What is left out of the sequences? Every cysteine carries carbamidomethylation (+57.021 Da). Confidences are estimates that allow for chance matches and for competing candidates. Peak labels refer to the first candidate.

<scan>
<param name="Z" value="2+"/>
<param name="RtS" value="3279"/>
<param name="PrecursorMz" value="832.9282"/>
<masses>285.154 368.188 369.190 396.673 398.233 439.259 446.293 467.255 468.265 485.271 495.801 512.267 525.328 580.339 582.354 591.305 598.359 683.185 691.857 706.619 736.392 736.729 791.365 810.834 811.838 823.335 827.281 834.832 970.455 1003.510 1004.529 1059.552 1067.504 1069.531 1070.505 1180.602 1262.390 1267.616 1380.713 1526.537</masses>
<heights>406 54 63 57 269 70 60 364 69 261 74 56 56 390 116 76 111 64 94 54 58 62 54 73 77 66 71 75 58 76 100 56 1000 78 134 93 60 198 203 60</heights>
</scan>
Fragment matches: 285.154 [b3]; 398.233 [b4]; 467.255 [b5-H2O]; 485.271 [b5]; 580.339 [b6-H2O]; 598.359 [b6]; 736.392 [y6]; 970.455 [y8]; 1003.510 [y9-CH4SO]; 1067.504 [y9]; 1180.602 [y10]; 1267.616 [y11]; 1380.713 [y12]
Putative peptide: NAVISLPSM[+15.9949]YEGLVR - 0.90
Modified residues: oxidation on M9 | Molecular formula: C73H121N19O23S | Monoisotopic mass: 1663.8603 Da | Cleavages seen: 6 of 14 | Observed mass: 1663.842 Da

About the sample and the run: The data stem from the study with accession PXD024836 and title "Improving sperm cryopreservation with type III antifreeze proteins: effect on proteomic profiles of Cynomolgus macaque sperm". Experimental condition: organism: Macaca fascicularis; material: sperm. The sample was digested using trypsin. Instrument for these spectra: timsTOF Pro.